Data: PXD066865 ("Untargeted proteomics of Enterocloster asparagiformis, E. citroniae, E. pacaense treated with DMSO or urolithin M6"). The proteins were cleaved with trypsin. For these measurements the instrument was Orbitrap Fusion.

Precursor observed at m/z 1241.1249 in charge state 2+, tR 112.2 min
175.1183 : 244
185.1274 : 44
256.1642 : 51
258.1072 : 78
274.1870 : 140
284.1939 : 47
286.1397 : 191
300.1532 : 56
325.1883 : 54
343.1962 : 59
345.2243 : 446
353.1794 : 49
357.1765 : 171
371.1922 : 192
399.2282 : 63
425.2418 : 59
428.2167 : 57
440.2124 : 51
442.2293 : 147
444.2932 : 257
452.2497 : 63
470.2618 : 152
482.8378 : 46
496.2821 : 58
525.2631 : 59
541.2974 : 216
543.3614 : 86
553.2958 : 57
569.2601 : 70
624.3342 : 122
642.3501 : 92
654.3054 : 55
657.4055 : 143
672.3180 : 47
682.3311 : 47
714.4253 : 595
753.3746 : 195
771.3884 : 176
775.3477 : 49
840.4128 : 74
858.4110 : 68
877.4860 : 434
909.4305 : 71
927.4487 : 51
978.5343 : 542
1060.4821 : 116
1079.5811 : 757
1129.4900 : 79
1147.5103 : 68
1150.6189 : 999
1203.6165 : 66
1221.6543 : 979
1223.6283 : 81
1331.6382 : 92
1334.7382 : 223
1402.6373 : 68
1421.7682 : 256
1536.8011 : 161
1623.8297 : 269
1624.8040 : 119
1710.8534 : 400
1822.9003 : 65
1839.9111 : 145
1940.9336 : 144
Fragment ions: [(175.1183, "y1"), (274.1870, "y2"), (345.2243, "y3"), (444.2932, "y4"), (543.3614, "y5"), (657.4055, "y6"), (714.4253, "y7"), (877.4860, "y8"), (978.5343, "y9"), (1079.5811, "y10"), (1150.6189, "y11"), (1221.6543, "y12"), (1334.7382, "y13"), (1421.7682, "y14"), (1536.8011, "y15"), (1623.8297, "y16"), (1710.8534, "y17"), (1839.9111, "y18"), (1940.9336, "y19"), (286.1397, "b3"), (357.1765, "b4"), (470.2618, "b5"), (541.2974, "b6"), (642.3501, "b7"), (771.3884, "b8"), (858.4110, "b9"), (1060.4821, "b11"), (1147.5103, "b12"), (1331.6382, "b14"), (1822.9003, "y18-NH3"), (452.2497, "b5-H2O"), (624.3342, "b7-H2O"), (753.3746, "b8-H2O"), (840.4128, "b9-H2O"), (927.4487, "b10-H2O"), (1129.4900, "b12-H2O"), (185.1274, "internal AL"), (256.1642, "internal ALA"), (258.1072, "internal ADA"), (300.1532, "internal DAL"), (343.1962, "internal SLAA"), (371.1922, "internal ADAL")]
Call: VADALATESSDSLAATTYGNVVAVR (high, 99%)
Molecular formula: C105H173N29O40 | Monoisotopic mass: 2480.2395 Da | Mass error: -1.7 ppm | Matched intensity: 87% | Bond coverage: 22 of 24 | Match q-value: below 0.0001 | Protein match: NLPA lipoprotein (CLOSTASPAR_03653, C0D313) | Position in protein: 245-269 | Precursor neutral mass: 2480.235 Da | Residues whose order the peaks leave open: V1-D3